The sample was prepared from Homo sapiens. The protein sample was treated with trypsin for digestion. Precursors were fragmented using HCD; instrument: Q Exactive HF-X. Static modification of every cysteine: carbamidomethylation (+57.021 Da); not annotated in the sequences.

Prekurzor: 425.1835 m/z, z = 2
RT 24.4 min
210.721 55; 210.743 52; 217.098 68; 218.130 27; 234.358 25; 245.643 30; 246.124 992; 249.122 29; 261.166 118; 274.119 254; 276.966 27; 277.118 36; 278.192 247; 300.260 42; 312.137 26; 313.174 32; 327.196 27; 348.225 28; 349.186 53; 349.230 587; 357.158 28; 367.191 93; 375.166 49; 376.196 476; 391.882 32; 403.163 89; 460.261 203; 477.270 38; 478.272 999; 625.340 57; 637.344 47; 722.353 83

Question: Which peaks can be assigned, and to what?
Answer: y2 +PR[+6.0201] = 278.192; y3 +A = 349.230; y4 +E = 478.272; y5 +F = 625.340; y5^2 = 313.174; y2-NH3 = 261.166; y4-H2O = 460.261; b3-H3PO4 = 274.119; b4-H3PO4 = 403.163; precursor-H3PO4^2 = 376.196; internal FE-CO = 249.122; internal FE = 277.118

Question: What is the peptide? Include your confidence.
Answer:
* GS[+79.9663]FEAPR[+6.0201] (confident)

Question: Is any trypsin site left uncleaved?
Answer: There are none.

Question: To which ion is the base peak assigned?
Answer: The peak at m/z 478.272 is y4: the last 4 residues (EAPR), charge 1+.

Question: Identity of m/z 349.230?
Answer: The signal at m/z 349.230 corresponds to y3, namely the last 3 residues (APR), charge 1+.

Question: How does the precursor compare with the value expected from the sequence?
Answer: Theoretical m/z = 425.1835, thus error = -0.1 ppm.